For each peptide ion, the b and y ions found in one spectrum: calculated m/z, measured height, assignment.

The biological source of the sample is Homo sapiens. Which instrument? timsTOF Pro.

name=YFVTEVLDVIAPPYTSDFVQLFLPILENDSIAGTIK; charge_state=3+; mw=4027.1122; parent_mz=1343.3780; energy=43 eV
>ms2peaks
489.303,0.65 "y5"
685.880,0.64 "y13^2+"
815.956,1.00 "y15^2+"
1066.546,0.38 "b9"
1179.630,0.60 "b10"
1250.667,0.39 "b11"
1370.753,0.56 "y13"
//

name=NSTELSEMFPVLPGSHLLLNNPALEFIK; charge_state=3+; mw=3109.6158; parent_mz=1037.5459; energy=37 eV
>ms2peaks
303.130,0.64 "b3"
432.173,0.34 "b4"
536.308,0.64 "y4"
545.257,1.00 "b5"
761.331,0.64 "b7"
817.482,0.39 "y7"
881.996,0.46 "y16^2+"
892.372,0.59 "b8"
931.525,0.38 "y8"
938.538,0.46 "y17^2+"
1036.599,0.26 "y19^2+"
1039.440,0.26 "b9"
1110.133,0.41 "y20^2+"
1175.653,0.54 "y21^2+"
1283.691,0.51 "y23^2+"
1404.754,0.61 "y25^2+"
//

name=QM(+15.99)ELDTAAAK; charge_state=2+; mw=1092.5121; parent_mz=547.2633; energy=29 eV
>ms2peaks
461.272,1.00 "y5"
576.299,0.95 "y6"
689.383,0.91 "y7"
805.340,0.86 "b7"
818.425,0.54 "y8"
//

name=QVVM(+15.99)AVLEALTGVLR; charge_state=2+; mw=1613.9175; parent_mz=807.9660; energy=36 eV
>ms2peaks
545.275,0.39 "b5"
545.341,0.58 "y5"
644.344,0.55 "b6"
729.462,0.73 "y7"
757.428,0.80 "b7"
971.588,0.62 "y9"
1288.729,1.00 "y12"
//

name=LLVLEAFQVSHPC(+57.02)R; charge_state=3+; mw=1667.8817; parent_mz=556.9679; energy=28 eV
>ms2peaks
227.175,0.29 "b2"
285.134,0.48 "y4^2+"
326.244,0.26 "b3"
432.202,0.92 "y3"
439.328,0.31 "b4"
515.748,0.52 "y8^2+"
551.267,0.52 "y9^2+"
569.261,0.44 "y4"
615.788,0.43 "y10^2+"
656.293,0.28 "y5"
672.330,0.78 "y11^2+"
721.864,0.86 "y12^2+"
755.362,1.00 "y6"
778.406,0.57 "y13^2+"
883.420,0.52 "y7"
1030.489,0.41 "y8"
1101.526,0.20 "y9"
1230.568,0.24 "y10"
1343.652,0.28 "y11"
//

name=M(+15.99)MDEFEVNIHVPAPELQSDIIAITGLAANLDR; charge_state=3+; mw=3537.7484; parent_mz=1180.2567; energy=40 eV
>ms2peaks
403.230,0.61 "y3"
517.273,0.86 "y4"
588.310,0.93 "y5"
631.763,1.00 "b10^2+"
659.347,0.42 "y6"
772.431,0.27 "y7"
829.453,0.43 "y8"
898.332,0.61 "b7"
930.500,0.49 "y9"
998.961,0.57 "b17^2+"
1042.477,0.55 "b18^2+"
1043.584,0.30 "y10"
1089.592,0.58 "y21^2+"
1114.621,0.38 "y11"
1125.459,0.39 "b9"
1156.532,0.49 "b20^2+"
1213.074,0.29 "b21^2+"
1227.706,0.44 "y12"
1321.219,0.70 "y25^2+"
1340.790,0.47 "y13"
//

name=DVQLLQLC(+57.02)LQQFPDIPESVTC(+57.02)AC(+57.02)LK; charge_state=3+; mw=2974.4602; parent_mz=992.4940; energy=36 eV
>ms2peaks
343.161,0.86 "b3"
420.228,0.70 "y3"
569.329,0.86 "b5"
745.355,1.00 "y13^2+"
810.472,0.41 "b7"
851.411,0.08 "y7"
970.503,0.52 "b8"
1164.539,0.79 "y10"
1381.190,0.90 "y23^2+"
//

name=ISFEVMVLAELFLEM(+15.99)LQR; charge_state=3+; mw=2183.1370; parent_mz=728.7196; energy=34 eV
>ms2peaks
303.178,0.07 "y2"
416.262,0.55 "y3"
477.234,0.42 "b4"
563.297,1.00 "y4"
576.303,0.48 "b5"
597.813,0.30 "y9^2+"
633.332,0.56 "y10^2+"
692.340,0.75 "y5"
707.343,0.86 "b6"
805.424,0.88 "y6"
806.412,0.31 "b7"
919.496,0.39 "b8"
952.492,0.70 "y7"
990.533,0.48 "b9"
992.518,0.31 "y16^2+"
1065.576,0.61 "y8"
1119.575,0.48 "b10"
1194.619,0.16 "y9"
1379.728,0.41 "b12"
//